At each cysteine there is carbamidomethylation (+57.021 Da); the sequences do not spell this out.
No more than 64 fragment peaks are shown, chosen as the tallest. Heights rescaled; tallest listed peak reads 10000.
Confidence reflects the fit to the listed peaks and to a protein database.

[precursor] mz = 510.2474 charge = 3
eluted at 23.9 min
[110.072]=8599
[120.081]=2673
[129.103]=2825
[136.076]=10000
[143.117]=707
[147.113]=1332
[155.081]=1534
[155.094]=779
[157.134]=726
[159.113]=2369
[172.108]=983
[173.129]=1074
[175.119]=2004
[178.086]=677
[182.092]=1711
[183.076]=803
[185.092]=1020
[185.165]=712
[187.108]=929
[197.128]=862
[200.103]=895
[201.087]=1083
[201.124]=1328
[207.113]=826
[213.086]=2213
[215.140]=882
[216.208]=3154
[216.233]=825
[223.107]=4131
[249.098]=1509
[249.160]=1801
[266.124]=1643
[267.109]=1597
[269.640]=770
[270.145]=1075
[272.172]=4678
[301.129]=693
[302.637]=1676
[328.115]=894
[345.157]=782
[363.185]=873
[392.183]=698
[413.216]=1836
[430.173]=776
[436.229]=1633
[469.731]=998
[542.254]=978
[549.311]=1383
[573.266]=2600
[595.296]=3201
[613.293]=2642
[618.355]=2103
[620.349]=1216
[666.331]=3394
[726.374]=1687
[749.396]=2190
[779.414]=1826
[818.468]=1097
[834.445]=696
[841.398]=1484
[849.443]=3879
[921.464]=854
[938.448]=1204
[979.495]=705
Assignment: QAYIDPDLAEHEK
Confidence: 99%
Molecular formula: C67H101N17O24
Mass error: -0.1 ppm
Protein match: Stress-induced-phosphoprotein 1 (EmuJ_000264900, A0A087W2F4)
Residues the ladder does not order: Q1-A2, Y3-D5, H11-E12
Ion assignments: 136.076 [immonium Y] | 110.072 [immonium H] | 129.103 [y1-H2O] | 613.293 [y5] | 573.266 [b5-H2O] | 413.216 [y3] | 182.092 [b2-H2O] | 726.374 [y6] | 841.398 [y7] | 147.113 [y1] | 938.448 [y8] | 469.731 [y8^2] | 172.108 [a2] | 542.254 [y4] | 200.103 [b2] | 328.115 [int. DPD] | 207.113 [y3^2] | 183.076 [b2-NH3] | 345.157 [b3-H2O] | 392.183 [int. YID]
Probably co-isolated: HQAVLAEIAGHEPR, 3+, precursor 509.94. Ions: 175.119 [y1] | 266.124 [b2] | 272.172 [y2] | 436.229 [b4] | 549.311 [b5] | 595.296 [y5] | 620.349 [b6] | 666.331 [y6] | 749.396 [b7] | 779.414 [y7] | 979.495 [y9]

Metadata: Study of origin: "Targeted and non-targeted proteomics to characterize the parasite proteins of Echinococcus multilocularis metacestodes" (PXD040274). The biological source of the sample is Echinococcus multilocularis. The sample: material: metacestode vesicle tissue; method: nanoLC C18, Q Exactive, data-dependent label-free. Proteolysis was carried out with trypsin. For these spectra the fragmentation method was HCD.